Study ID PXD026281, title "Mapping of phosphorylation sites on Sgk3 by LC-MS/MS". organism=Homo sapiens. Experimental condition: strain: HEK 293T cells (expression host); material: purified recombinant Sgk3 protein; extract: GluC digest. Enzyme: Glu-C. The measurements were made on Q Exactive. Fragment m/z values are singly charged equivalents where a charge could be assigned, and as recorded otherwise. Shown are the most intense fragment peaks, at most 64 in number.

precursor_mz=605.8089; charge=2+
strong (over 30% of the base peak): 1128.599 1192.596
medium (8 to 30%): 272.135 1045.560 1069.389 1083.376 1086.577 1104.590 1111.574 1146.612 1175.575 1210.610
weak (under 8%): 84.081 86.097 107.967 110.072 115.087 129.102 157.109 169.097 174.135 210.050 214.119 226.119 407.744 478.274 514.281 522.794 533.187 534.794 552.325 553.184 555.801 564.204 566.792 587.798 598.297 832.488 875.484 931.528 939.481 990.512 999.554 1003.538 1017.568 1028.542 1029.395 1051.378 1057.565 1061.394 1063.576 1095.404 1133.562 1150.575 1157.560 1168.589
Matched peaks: nothing assigned
Putative peptide: none found
Observed mass: 1209.603 Da